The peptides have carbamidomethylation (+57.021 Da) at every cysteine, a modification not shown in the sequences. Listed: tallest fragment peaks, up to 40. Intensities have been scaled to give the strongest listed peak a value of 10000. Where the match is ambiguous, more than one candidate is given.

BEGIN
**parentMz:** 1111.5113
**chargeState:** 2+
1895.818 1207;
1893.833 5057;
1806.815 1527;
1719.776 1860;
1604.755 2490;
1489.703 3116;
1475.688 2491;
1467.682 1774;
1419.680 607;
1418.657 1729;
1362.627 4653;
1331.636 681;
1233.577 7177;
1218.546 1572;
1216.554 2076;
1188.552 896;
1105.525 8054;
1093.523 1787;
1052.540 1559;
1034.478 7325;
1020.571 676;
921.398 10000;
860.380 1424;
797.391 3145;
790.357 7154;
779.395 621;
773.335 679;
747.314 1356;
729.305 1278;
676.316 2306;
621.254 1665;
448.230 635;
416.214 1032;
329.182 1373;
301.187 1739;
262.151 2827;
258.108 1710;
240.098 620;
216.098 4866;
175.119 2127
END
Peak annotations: 921.40 = y7 | 1105.53 = y9 | 1034.48 = y8 | 1233.58 = y10 | 790.36 = y6 | 1893.83 = y16 | 216.10 = b3 | 1362.63 = y11 | 262.15 = y2 | 1604.76 = y13 | 676.32 = y5 | 175.12 = y1 | 1216.55 = y10-NH3 | 1719.78 = y14 | 301.19 = a4 | 258.11 = internal EQ | 1806.82 = y15 | 329.18 = b4 | 747.31 = b8 | 729.31 = b8-H2O | 416.21 = b5 | 773.34 = y6-NH3 | 448.23 = y3 | 240.10 = internal EQ-H2O
Match: SGAISSDELEQALMNNNWSR, probability 99%
Molecular formula: C91H144N28O35S; Theoretical neutral mass: 2221.0070 Da; Matched intensity: 76%; Cleavages seen: 16 of 19; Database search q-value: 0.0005

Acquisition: The analysed material came from Nematostella vectensis. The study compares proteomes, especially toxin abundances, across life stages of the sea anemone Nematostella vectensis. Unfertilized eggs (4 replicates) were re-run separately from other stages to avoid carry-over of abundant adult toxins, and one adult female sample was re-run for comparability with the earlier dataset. The protease here was trypsin. The spectra were recorded on Q Exactive. The peak lists were processed by MaxQuant, which moves fragments of known charge to their 1+ m/z.